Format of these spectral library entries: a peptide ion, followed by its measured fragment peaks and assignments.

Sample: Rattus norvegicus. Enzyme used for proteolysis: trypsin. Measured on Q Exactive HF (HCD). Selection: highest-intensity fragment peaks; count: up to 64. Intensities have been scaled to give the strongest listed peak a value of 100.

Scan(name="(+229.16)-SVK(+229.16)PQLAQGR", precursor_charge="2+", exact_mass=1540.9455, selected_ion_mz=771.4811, mass=np.array([112.088, 116.225, 155.126, 157.132, 159.133, 173.150, 175.119, 217.382, 217.408, 230.170, 232.142, 248.181, 304.295, 307.570, 317.203, 343.116, 372.243, 376.282, 377.241, 410.757, 416.273, 420.282, 431.239, 485.331, 491.778, 505.302, 522.316, 544.320, 556.372, 563.855, 576.874, 591.893, 592.385, 613.385, 655.912, 670.408, 684.417, 692.922, 693.429, 707.394, 727.438, 739.435, 741.469, 743.461, 754.450, 762.478, 762.971, 769.433, 773.530, 1126.697, 1127.722, 1141.142, 1225.768, 1312.805, 1313.788, 1324.809, 1367.805, 1383.821, 1384.821, 1385.115]), h=np.array([9, 4, 6, 6, 5, 6, 22, 7, 46, 43, 4, 5, 9, 5, 14, 4, 6, 4, 7, 5, 10, 6, 9, 10, 6, 6, 5, 5, 13, 7, 5, 6, 6, 9, 8, 19, 5, 5, 10, 68, 11, 12, 15, 26, 9, 26, 100, 44, 39, 10, 8, 5, 6, 14, 9, 6, 7, 26, 52, 5]), assignment=["imm(R-NH3)", "", "", "", "", "", "y1+", "", "", "tag ion", "y2+", "", "", "", "b1+", "", "", "", "", "", "b2+", "", "y4+", "", "", "", "", "y5+", "b6++", "y8++", "", "b7++", "", "y9++", "b8++", "", "b9++", "", "", "", "", "", "", "", "", "precursor-H2O++", "precursor-NH3++", "y7+", "b3+", "y8+", "", "", "y9+", "", "", "", "", "", "", ""])
Probability correct: 99%

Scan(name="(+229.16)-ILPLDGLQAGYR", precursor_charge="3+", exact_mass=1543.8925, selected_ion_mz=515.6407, mass=np.array([101.071, 104.054, 106.049, 110.072, 120.081, 136.076, 143.118, 158.092, 175.120, 183.149, 217.141, 230.171, 237.168, 240.134, 243.109, 248.181, 253.093, 277.199, 288.648, 301.244, 314.184, 315.258, 321.156, 326.172, 329.239, 343.255, 376.276, 395.203, 400.164, 455.335, 456.340, 466.242, 473.330, 476.308, 478.311, 489.364, 490.322, 499.265, 502.333, 521.289, 531.263, 555.364, 576.288, 576.395, 577.275, 589.393, 594.302, 660.322, 660.832, 661.331, 666.481, 707.385, 741.400, 764.408, 781.506, 800.454, 818.464, 838.527, 879.432, 920.505, 921.503, 951.607, 1068.578, 1069.564]), h=np.array([9, 16, 4, 31, 21, 12, 7, 6, 28, 5, 11, 26, 15, 5, 5, 4, 12, 12, 8, 4, 4, 6, 4, 12, 20, 24, 35, 21, 6, 4, 100, 40, 51, 26, 5, 6, 10, 5, 5, 9, 5, 5, 5, 6, 16, 14, 41, 6, 17, 18, 14, 4, 7, 11, 11, 7, 7, 36, 13, 6, 9, 4, 7, 5]), assignment=["imm(Q)", "", "", "", "", "imm(Y)", "", "y1-NH3+", "y1+", "", "", "tag ion", "", "", "", "", "", "", "", "", "", "a1+", "y2-NH3+", "int(PLD)", "", "b1+", "", "y3+", "", "", "b2+", "y4+", "", "", "", "", "", "", "", "", "", "", "", "", "y5-NH3+", "", "y5+", "", "", "", "b4+", "y6+", "", "y7+", "b5+", "", "", "b6+", "y8+", "", "", "b7+", "", ""])
Probability correct: 99%